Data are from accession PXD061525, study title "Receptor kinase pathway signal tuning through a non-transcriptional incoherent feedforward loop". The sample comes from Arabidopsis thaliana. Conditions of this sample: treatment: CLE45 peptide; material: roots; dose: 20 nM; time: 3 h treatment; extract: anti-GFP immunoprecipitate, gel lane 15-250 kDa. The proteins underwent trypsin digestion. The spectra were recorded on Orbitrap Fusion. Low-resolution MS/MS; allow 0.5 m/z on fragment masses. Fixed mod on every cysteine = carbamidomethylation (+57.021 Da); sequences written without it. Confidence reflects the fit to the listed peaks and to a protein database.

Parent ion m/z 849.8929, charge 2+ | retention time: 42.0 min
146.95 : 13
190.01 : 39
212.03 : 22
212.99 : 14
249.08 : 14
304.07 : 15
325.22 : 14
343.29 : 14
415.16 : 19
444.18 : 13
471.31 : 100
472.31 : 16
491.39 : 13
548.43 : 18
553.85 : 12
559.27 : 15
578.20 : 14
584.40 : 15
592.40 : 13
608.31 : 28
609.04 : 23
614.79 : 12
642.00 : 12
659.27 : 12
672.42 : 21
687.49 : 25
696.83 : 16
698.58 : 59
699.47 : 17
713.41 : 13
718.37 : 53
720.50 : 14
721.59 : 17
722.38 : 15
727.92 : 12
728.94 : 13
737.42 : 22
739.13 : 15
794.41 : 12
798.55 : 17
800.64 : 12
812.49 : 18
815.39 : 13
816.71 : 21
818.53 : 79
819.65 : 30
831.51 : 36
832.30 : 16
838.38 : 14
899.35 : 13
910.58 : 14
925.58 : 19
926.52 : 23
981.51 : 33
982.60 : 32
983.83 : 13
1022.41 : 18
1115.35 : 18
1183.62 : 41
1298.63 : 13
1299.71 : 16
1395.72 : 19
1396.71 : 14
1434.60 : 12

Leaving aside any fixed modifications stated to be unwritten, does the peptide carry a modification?
Yes. Reportable: acetylation on the N-terminus and oxidation on M1.

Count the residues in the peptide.
Number of residues: 14.

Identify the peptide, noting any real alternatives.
{"[Acetyl]-M[Oxidation]NPDSDYPHLPNIK": 0.99}

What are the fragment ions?
y4 471.31, y5 +L 584.40, y6 +H 721.59, y7 +P 818.53, y8 +Y 981.51, y8^2 491.39, y10 +SD 1183.62, y10^2 592.40, y11 +D 1298.63, y12 +P 1395.72, y12^2 698.58, b1 +[Acetyl]-M[Oxidation] 190.01, b2 +N 304.07, b6 718.37, b9 +YPH 1115.35, b10^2 +L 614.79, b12^2 +PN 720.50, y4 13C 472.31, y7 13C 819.65, y12 13C 1396.71

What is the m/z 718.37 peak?
That peak, m/z 718.37, is b6: the first 6 residues (MNPDSD), charge 1+.

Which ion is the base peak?
At m/z 471.31 the ion is y4, which denotes the last 4 residues (PNIK), charge 1+.

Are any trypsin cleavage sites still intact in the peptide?
No missed cleavages.

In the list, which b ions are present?
b1, b2, b6, b9, b10 and b12.